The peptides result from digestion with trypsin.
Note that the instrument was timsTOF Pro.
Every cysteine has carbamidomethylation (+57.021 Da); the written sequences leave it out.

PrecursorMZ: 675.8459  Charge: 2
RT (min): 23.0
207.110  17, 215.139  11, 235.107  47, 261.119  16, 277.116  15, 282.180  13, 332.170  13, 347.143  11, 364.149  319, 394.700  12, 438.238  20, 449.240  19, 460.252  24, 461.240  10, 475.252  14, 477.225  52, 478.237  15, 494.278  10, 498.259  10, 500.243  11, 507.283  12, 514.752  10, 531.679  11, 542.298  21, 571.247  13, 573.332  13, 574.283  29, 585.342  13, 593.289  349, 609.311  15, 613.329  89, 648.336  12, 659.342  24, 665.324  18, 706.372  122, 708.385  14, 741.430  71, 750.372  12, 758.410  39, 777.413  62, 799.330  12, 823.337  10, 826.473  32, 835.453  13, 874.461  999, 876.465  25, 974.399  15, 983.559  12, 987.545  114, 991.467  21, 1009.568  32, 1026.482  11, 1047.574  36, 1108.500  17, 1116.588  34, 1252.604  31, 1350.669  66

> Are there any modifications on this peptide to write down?
No modification to report.

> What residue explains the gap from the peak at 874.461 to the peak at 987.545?
The spacing comes out at 113.084. That corresponds to leucine or isoleucine (L/I), residue mass 113.084.

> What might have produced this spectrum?
1) SFELPALPYAKD	99%

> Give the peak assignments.
m/z 593.289: y5
m/z 706.372: y6
m/z 777.413: y7
m/z 874.461: y8
m/z 987.545: y9
m/z 494.278: y9++
m/z 1116.588: y10
m/z 235.107: b2
m/z 364.149: b3
m/z 574.283: b5
m/z 758.410: b7
m/z 207.110: a2
m/z 277.116: internal-FE
m/z 282.180: internal-LPA
m/z 460.252: internal-PYAK
m/z 542.298: internal-PALPY
m/z 613.329: internal-PALPYA